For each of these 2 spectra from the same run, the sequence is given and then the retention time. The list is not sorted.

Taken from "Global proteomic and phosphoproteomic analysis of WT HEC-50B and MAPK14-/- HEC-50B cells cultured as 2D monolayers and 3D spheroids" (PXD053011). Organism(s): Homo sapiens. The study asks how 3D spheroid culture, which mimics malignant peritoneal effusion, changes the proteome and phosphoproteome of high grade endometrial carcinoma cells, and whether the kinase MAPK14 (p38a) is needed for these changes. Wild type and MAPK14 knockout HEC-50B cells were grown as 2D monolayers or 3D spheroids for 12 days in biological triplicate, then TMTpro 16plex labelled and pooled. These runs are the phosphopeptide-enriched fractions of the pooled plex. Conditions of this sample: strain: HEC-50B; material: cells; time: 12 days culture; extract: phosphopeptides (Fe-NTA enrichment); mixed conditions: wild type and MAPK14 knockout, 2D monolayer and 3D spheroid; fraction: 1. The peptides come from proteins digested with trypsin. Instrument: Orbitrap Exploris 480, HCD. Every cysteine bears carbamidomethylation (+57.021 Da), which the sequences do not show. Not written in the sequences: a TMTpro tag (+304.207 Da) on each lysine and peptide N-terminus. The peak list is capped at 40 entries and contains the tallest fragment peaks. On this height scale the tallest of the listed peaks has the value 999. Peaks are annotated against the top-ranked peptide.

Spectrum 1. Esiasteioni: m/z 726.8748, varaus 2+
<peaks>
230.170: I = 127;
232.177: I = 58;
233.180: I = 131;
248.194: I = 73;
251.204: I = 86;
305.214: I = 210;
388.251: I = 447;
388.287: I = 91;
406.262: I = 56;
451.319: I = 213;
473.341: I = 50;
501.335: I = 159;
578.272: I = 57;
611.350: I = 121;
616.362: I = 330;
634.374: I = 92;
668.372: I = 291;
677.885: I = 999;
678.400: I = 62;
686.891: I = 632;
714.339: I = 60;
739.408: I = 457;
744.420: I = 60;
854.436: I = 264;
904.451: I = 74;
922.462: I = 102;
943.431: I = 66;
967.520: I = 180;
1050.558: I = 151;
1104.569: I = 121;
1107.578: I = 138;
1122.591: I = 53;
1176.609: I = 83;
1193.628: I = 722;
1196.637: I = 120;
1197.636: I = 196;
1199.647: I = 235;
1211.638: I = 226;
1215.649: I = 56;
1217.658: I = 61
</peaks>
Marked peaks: 451.319 (y1 +K), 611.350 (y2 +C), 668.372 (y3 +G), 739.408 (y4 +A), 854.436 (y5 +D), 967.520 (y6 +I), 714.339 (b3 +T[+79.9663]ID), 501.335 (b2-H3PO4), 616.362 (b3-H3PO4), 744.420 (b5-H3PO4), 904.451 (b6-H3PO4), 677.885 (precursor-H3PO4^2), 305.214 (intact tag)
Best match: T[+79.9663]IDAGCK, 99%
tR = 38.7 min

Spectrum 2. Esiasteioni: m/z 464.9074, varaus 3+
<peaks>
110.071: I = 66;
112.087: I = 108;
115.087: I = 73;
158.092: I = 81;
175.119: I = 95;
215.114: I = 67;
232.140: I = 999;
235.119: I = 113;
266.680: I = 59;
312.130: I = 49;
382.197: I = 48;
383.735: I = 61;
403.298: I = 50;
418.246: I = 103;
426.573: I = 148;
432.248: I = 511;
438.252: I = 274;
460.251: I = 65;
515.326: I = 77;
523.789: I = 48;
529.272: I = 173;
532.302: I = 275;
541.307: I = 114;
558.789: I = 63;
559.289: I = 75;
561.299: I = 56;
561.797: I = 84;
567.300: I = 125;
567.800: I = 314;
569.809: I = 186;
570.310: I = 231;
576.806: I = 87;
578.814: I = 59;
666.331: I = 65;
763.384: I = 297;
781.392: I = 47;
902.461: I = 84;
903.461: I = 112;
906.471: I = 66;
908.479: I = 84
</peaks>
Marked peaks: 175.119 (y1 +R), 232.140 (y2 +G), 460.251 (y4 +ID), 266.680 (b2^2 +AR), 383.735 (b4^2 +PH), 158.092 (y1-NH3), 215.114 (y2-NH3), 529.272 (y5-H3PO4), 666.331 (y6-H3PO4), 763.384 (y7-H3PO4), 382.197 (y7-H3PO4^2), 515.326 (b2-NH3), 418.246 (b5-H3PO4^2), 532.302 (b7-H3PO4^2), 432.248 (precursor-H3PO4^3), 235.119 (int(PH)), 110.071 (Imm-H), 112.087 (Imm-R-NH3)
Best match: ARPHS[+79.9663]IDGR, 99%
tR = 22.0 min